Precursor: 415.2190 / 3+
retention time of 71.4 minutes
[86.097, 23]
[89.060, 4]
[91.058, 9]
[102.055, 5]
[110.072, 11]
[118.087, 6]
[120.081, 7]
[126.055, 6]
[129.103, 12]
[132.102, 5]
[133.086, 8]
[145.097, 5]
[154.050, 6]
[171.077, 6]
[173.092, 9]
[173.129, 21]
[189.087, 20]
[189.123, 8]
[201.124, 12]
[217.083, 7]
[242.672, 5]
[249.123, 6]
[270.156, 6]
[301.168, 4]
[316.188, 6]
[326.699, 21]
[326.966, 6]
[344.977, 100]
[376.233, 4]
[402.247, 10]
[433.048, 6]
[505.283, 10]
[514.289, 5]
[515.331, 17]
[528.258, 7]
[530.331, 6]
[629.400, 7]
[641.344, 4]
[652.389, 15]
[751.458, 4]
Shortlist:
* SEEFVHINRL 0.99
Calculated mass: 1242.6357 Da; Matched intensity: 37%; Bond coverage: 6 of 9; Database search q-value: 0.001; Protein: Lipopolysaccharide-responsive and beige-like anchor protein (LRBA, P50851); Residues: 2400-2409; Protein's organism: Homo sapiens; Neutral mass: 1242.635 Da; Order taken from the database: S1-E2, E3-F4, N8-R9
Peak identities: 86.097 -> imm L/I | 326.699 -> y5^2+ | 189.087 -> a2 | 515.331 -> y4 | 652.389 -> y5 | 110.072 -> imm H | 402.247 -> y3 | 505.283 -> y8-18^2+ | 120.081 -> imm F | 217.083 -> b2 | 132.102 -> y1 | 102.055 -> imm E | 514.289 -> y8^2+ | 376.233 -> y6^2+ | 751.458 -> y6

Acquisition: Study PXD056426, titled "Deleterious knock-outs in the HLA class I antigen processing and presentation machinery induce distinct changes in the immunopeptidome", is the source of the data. The biological material was derived from Homo sapiens. Sample details: strain: HAP1; material: cultured cells; extract: HLA class I immunopeptides (W6/32 immunoprecipitation). Digestion protocol: none (no protease). MS2 spectra: HCD, acquired on Q Exactive HF.